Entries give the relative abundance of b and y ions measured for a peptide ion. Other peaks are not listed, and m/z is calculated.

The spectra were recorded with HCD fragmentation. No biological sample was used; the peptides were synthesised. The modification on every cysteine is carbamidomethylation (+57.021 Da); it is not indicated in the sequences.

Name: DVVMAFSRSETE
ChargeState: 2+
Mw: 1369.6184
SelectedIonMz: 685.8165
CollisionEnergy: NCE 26
MZ: [148.060,215.103,249.108,314.171,378.151,428.196,445.212,453.729,463.714,465.183,516.249,529.235,578.769,612.290,621.284,663.317,708.316,750.349,855.384,906.450,926.421,993.482,1057.462,1122.525,1156.530,1223.573]
int: [19,87,42,99,1,1,24,1,1,3,21,8,11,4,15,4,42,1,84,11,100,5,84,29,23,7]
label: ["y1","b2","y2","b3","y3","y7(2+)","b4","b8(2+)","y8(2+)","y4","b5","y9(2+)","y10(2+)","b11(2+)","y5","b6","y6","b7","y7","b8","y8","b9","y9","b10","y10","b11"]

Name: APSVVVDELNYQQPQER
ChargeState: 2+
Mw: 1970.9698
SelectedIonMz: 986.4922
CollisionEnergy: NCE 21
MZ: [175.119,355.198,454.266,529.273,553.334,657.331,668.361,785.390,910.488,948.453,1024.531,1062.496,1175.580,1187.594,1304.623,1315.653,1419.650,1443.711,1518.718,1617.787]
int: [6,11,28,100,22,33,12,24,14,19,8,40,14,6,11,13,29,34,32,11]
label: ["y1","b4","b5","y4","b6","y5","b7","y6","b9","y7","b10","y8","y9","b11","y10","b12","y11","b13","y12","y13"]

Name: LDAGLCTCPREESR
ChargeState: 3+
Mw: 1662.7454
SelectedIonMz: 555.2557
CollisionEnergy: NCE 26
MZ: [175.119,229.118,262.151,300.155,357.177,387.199,391.194,467.214,470.261,517.738,520.236,597.753,630.292,654.295,682.806,718.324,775.838]
int: [1,28,5,5,4,1,1,3,2,12,1,52,1,19,55,100,63]
label: ["y1","b2","y2","b3","b4","y6(2+)","y3","y7(2+)","b5","y8(2+)","y4","y9(2+)","b6","y10(2+)","y11(2+)","y12(2+)","y13(2+)"]

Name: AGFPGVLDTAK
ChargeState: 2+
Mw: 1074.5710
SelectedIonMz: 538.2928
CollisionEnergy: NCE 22
MZ: [129.066,147.113,218.150,276.134,319.198,373.187,400.729,430.208,434.225,474.263,502.774,529.277,547.309,642.361,646.377,703.398,757.388,800.451,947.520,1004.541]
int: [1,1,1,12,1,2,100,1,2,19,1,3,3,1,1,6,1,47,1,1]
label: ["b2","y1","y2","b3","y3","b4","y8(2+)","b5","y4","y9(2+)","y10(2+)","b6","y5","b7","y6","y7","b8","y8","y9","y10"]

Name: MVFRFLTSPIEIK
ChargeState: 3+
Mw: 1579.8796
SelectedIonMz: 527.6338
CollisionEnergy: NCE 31
MZ: [147.113,231.116,260.197,267.646,300.192,341.181,343.708,389.239,397.723,502.324,534.286,599.376,602.358,675.893,681.354,686.408,725.427,787.456,794.438,895.486,900.540,982.518,1047.609]
int: [16,14,21,1,18,4,3,8,3,5,4,30,3,100,8,17,53,18,9,5,2,4,1]
label: ["y1","b2","y2","b4(2+)","y5(2+)","b5(2+)","y6(2+)","y3","b6(2+)","y4","b4","y5","y10(2+)","y11(2+)","b5","y6","y12(2+)","y7","b6","b7","y8","b8","y9"]

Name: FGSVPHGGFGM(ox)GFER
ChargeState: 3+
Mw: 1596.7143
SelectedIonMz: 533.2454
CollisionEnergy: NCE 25
MZ: [175.119,205.097,226.119,254.629,292.129,304.162,313.158,328.147,341.669,356.658,370.180,391.198,430.192,443.714,451.230,458.703,472.225,487.213,488.250,508.251,545.742,555.743,604.269,625.309,653.803,655.287,682.331,697.320,712.308,712.309,725.830,739.352,859.377,886.421,916.398,943.442,973.420,1110.479,1147.499,1207.531]
int: [2,21,1,1,5,1,2,2,1,1,1,1,1,1,1,1,1,1,1,8,1,8,73,1,9,1,1,41,4,4,100,1,1,1,2,2,7,1,1,2]
label: ["y1","b2","y3(2+)","y4(2+)","b3","y2","b6(2+)","y5(2+)","b7(2+)","y6(2+)","b8(2+)","b4","y7(2+)","b9(2+)","y3","y8(2+)","b10(2+)","y9(2+)","b5","y4","b11(2+)","y10(2+)","y11(2+)","b6","y12(2+)","y5","b7","y13(2+)","y6","b14(2+)","y14(2+)","b8","y7","b9","y8","b10","y9","y10","b12","y11"]

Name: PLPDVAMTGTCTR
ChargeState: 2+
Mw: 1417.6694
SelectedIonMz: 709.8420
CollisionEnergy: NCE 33
MZ: [175.119,211.144,423.224,537.245,594.266,604.774,695.314,826.355,897.392,996.460,1111.487,1208.540]
int: [10,29,4,3,31,23,50,62,89,47,33,100]
label: ["y1","b2","b4","y4","y5","y11(2+)","y6","y7","y8","y9","y10","y11"]

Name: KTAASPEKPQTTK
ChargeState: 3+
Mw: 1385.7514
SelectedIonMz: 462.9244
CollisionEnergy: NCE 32
MZ: [147.113,287.663,459.256,464.759,508.275,543.793,570.306,574.320,579.312,620.830,629.836,685.352,702.414,928.510]
int: [21,22,24,47,50,12,12,100,42,13,56,22,17,44]
label: ["y1","y5(2+)","b5","y8(2+)","y9(2+)","y10(2+)","b11(2+)","y5","y11(2+)","b12(2+)","y12(2+)","b7","y6","y8"]

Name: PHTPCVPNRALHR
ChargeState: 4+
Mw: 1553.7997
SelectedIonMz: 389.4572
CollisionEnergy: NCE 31
MZ: [175.119,235.119,288.503,297.129,312.178,326.704,336.167,383.725,432.252,481.786,496.299,561.801,593.250,610.327]
int: [25,31,5,2,5,1,12,8,100,8,5,4,9,1]
label: ["y1","b2","y7(3+)","b5(2+)","y2","y5(2+)","b3","y6(2+)","y7(2+)","y8(2+)","y4","y9(2+)","b5","y10(2+)"]

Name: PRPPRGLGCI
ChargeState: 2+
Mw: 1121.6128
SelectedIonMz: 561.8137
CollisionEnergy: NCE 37
MZ: [132.102,254.161,292.133,302.688,331.198,351.214,416.251,435.237,496.266,513.287,675.361,772.413,869.466,991.525]
int: [4,60,6,5,2,4,4,11,4,4,3,7,100,2]
label: ["y1","b2","y2","b5(2+)","b6(2+)","b3","b8(2+)","y8(2+)","b9(2+)","y9(2+)","y6","y7","y8","b9"]

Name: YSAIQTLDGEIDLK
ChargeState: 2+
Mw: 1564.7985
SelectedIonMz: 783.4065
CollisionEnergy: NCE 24
MZ: [147.113,251.103,260.197,322.140,375.224,435.224,451.745,488.308,563.282,566.298,617.350,622.840,658.359,664.330,674.372,701.875,777.414,789.399,892.441,902.483,949.463,1003.531,1078.505,1131.589,1191.589,1244.673,1306.616,1315.710,1402.742,1419.700]
int: [11,18,21,64,20,40,1,13,19,13,3,12,5,10,31,3,7,56,6,43,1,100,4,93,3,23,5,14,4,1]
label: ["y1","b2","y2","b3","y3","b4","y8(2+)","y4","b5","y10(2+)","y5","y11(2+)","y12(2+)","b6","y6","y13(2+)","b7","y7","b8","y8","b9","y9","b10","y10","b11","y11","b12","y12","y13","b13"]

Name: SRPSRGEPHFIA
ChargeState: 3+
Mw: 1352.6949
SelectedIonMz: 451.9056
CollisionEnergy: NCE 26
MZ: [203.139,244.137,244.140,292.663,292.667,350.207,385.695,385.699,428.225,434.225,502.755,555.788,576.289,584.319,584.326,632.831]
int: [5,1,1,1,1,1,5,5,2,2,100,1,51,1,1,1]
label: ["y2","y4(2+)","b2","y5(2+)","b5(2+)","y3","y7(2+)","b7(2+)","b4","b8(2+)","b9(2+)","y10(2+)","b10(2+)","y5","b5","b11(2+)"]

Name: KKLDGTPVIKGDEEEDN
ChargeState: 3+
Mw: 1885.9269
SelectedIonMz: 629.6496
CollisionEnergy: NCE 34
MZ: [129.102,133.061,248.088,257.197,322.192,370.281,370.719,377.130,420.253,476.795,485.308,540.842,542.330,569.353,626.867,643.377,673.310,691.388,740.430,755.909,807.264,820.430,839.499,877.944,935.359,952.583,1048.443,1080.678]
int: [57,100,40,13,3,9,11,2,5,1,14,2,4,2,8,43,1,11,3,20,1,11,19,18,3,21,3,4]
label: ["b2(2+)","y1","y2","b2","b6(2+)","b3","b7(2+)","y3","b8(2+)","b9(2+)","b4","b10(2+)","b5","b11(2+)","b12(2+)","b6","y12(2+)","b13(2+)","b7","b14(2+)","y7","b15(2+)","b8","b16(2+)","y8","b9","y9","b10"]